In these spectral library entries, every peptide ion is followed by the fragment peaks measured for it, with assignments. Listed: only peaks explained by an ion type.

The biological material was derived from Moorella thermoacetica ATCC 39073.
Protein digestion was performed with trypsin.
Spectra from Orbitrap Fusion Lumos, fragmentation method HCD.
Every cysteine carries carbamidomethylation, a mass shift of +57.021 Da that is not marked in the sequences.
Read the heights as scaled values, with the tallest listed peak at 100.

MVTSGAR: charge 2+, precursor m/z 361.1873
175.12: 62 "y(1)"
203.12: 92 "a(2)"
228.10: 5 "TSG-H2O internal"
229.13: 7 "y(2)-NH3"
231.12: 7 "b(2)"
246.11: 4 "TSG internal"
246.16: 4 "y(2)"
286.15: 14 "y(3)-NH3"
303.18: 9 "y(3)"
373.18: 9 "y(4)-NH3"
390.21: 22 "y(4)"
473.25: 6 "y(5)-H2O"
474.23: 7 "y(5)-NH3"
491.26: 100 "y(5)"
572.32: 7 "y(6)-H2O"
590.33: 25 "y(6)"
P(correct): 99%

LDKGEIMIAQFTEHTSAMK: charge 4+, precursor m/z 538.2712
120.08: 46 "imm F"
129.10: 40 "y(1)-H2O"
147.11: 34 "y(1)"
526.25: 68 "y(9)++"
543.28: 42 "b(5)"
581.27: 40 "y(10)-H2O++"
581.77: 81 "y(10)-NH3++"
590.27: 42 "y(10)++"
625.80: 97 "y(11)++"
656.37: 100 "b(6)"
674.32: 46 "y(6)"
682.34: 42 "y(12)++"
787.40: 91 "b(7)"
888.44: 36 "y(16)-H2O++"
904.42: 57 "y(8)"
1051.49: 77 "y(9)"
P(correct): 99%

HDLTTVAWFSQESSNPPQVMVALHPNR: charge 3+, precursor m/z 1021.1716
110.07: 25 "imm H"
120.08: 8 "imm F"
159.09: 12 "imm W"
175.12: 13 "y(1)"
216.10: 8 "SQ internal"
226.12: 10 "PQ internal"
253.09: 30 "b(2)"
323.17: 13 "PPQ internal"
325.19: 6 "PQV internal"
345.14: 9 "SQE internal"
348.17: 12 "b(3)-H2O"
366.18: 9 "b(3)"
369.19: 7 "y(3)-NH3"
386.22: 53 "y(3)"
422.24: 14 "PPQV internal"
449.22: 8 "b(4)-H2O"
462.73: 6 "b(8)++"
467.22: 6 "b(4)"
506.25: 7 "y(4)-NH3"
523.28: 34 "y(4)"
550.26: 12 "b(5)-H2O"
553.28: 9 "PPQVM internal"
568.27: 9 "b(5)"
631.34: 18 "y(11)++"
636.36: 17 "y(5)"
639.35: 6 "a(6)"
649.33: 18 "b(6)-H2O"
652.35: 8 "PPQVMV internal"
667.34: 21 "b(6)"
679.87: 95 "y(12)++"
707.40: 31 "y(6)"
720.37: 12 "b(7)-H2O"
738.38: 50 "b(7)"
806.46: 23 "y(7)"
896.46: 9 "a(8)"
906.45: 8 "b(8)-H2O"
924.46: 31 "b(8)"
937.50: 42 "y(8)"
1036.57: 27 "y(9)"
1053.52: 6 "b(9)-H2O"
1071.53: 23 "b(9)"
1147.60: 5 "y(10)-NH3"
1158.56: 7 "b(10)"
1164.64: 13 "y(10)"
1261.68: 74 "y(11)"
1341.72: 7 "y(12)-NH3"
1358.74: 100 "y(12)"
1415.66: 5 "b(12)"
1472.79: 10 "y(13)"
1559.82: 8 "y(14)"
1646.84: 8 "y(15)"
1703.77: 11 "b(15)"
P(correct): 99%